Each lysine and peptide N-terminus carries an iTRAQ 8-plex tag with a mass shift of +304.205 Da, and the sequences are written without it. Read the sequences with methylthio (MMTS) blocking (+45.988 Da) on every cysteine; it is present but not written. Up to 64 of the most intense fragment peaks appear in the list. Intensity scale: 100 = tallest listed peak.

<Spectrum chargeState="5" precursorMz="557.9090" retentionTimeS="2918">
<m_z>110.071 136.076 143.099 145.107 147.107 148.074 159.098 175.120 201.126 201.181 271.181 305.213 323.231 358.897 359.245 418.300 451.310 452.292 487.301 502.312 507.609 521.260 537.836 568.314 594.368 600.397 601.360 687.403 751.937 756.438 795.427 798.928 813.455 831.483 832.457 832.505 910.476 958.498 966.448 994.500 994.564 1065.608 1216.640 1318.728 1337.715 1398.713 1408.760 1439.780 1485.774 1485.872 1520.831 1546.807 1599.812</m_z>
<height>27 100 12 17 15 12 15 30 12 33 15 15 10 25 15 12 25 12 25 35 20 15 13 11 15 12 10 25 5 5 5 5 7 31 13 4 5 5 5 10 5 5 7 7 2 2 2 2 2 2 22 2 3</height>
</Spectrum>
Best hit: KHEALMSDLSAYGSSIQALR
Certainty: strong
Lower-ranked matches: none
Chemical formula: C107[13C]14H201N33[15N]2O37S | Mass error: +1.2 ppm | Intensity explained: 55% | Backbone bonds with an ion: 9 of 19 | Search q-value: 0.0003 | Protein: Spectrin alpha chain, non-erythrocytic 1 (SPTAN1, Q13813) | Protein positions: 931-950 | Observed mass: 2784.509 Da
Assignments: H immonium (110.071), Y immonium (136.076), y1 (175.120), int(LS) (201.126), y2-17 (271.181), tag ion (305.213), y3 (359.245), y4 (487.301), b3(2+) (502.312), b8(3+) (507.609), b4(2+) (537.836), b5(2+) (594.368), y6 (687.403), y7-18 (756.438), y8-18 (813.455), y8 (831.483), b8 (1520.831)

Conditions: Organism: Homo sapiens. Sample details: strain: Calu-3; material: cells. Protease for the digest: trypsin. Instrument of acquisition: TripleTOF 5600.